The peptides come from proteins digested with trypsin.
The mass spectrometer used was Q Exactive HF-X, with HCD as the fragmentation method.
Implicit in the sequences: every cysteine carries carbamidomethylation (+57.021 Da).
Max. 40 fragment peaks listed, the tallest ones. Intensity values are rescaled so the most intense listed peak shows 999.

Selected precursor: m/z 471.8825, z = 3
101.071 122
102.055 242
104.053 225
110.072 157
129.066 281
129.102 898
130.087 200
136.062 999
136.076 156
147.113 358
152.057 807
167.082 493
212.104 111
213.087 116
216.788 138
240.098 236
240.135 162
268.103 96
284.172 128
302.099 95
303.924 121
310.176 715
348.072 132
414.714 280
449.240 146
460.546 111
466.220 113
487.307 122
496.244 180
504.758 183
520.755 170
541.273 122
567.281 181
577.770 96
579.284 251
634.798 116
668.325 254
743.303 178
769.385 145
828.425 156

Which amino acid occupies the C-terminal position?
The residue is lysine (K).

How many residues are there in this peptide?
Residue count: 12.

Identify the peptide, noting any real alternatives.
- QMNDEKTAADYK | 99%

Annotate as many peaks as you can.
147.11 y1 | 310.18 y2 | 496.24 y4 | 567.28 y5 | 668.33 y6 | 577.77 y10(2+) | 129.10 y1-H2O | 130.09 y1-NH3 | 101.07 a1 | 102.06 Imm-E | 104.05 Imm-M | 136.08 Imm-Y

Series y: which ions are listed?
y1, y2, y4, y5, y6 and y10.

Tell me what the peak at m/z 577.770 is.
Identity of m/z 577.770: y10(2+) - the last 10 residues (NDEKTAADYK), charge 2+.